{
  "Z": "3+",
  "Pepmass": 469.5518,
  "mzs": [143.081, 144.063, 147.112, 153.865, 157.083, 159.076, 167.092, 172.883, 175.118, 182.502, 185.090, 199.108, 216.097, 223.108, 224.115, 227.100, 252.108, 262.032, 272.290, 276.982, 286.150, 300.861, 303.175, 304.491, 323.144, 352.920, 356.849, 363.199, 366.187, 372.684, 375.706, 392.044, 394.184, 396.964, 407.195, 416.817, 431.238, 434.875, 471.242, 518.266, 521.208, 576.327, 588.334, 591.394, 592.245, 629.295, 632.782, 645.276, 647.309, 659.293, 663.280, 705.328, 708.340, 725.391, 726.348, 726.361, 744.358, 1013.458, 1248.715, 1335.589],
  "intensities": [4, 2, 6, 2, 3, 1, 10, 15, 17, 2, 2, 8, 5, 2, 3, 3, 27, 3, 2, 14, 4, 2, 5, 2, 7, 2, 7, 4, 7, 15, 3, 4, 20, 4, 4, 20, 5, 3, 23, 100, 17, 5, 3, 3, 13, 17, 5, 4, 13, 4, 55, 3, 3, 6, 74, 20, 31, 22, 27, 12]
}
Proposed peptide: AAGH[Carbamidomethyl]PGDPESQQR
How sure: medium, 65%
Runners-up: [Carbamidomethyl]-AAGHPGDPESQQR (very low, 10%)
Precursor neutral mass: 1405.634 Da
Fragment matches for the leading candidate: y1 = 175.118 | y2 = 303.175 | y3 = 431.238 | y4 = 518.266 | y5 = 647.309 | y6 = 744.358 | y6²⁺ = 372.684 | y9 = 1013.458 | y11²⁺ = 632.782 | y12 = 1335.589 | b2 = 143.081 | b4 = 394.184 | b7 = 663.280 | y2-NH3 = 286.150 | y5-H2O = 629.295 | y6-H2O = 726.348 | y12-H2O²⁺ = 659.293 | b7-H2O = 645.276 | b7-H2O²⁺ = 323.144 | a4 = 366.187 | internal PE-CO = 199.108 | internal SQ = 216.097 | internal GH[Carbamidomethyl]-CO = 224.115 | internal PE = 227.100 | internal GH[Carbamidomethyl] = 252.108

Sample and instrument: Organism(s): Homo sapiens. The digest was prepared with trypsin. MS/MS acquired on Q Exactive.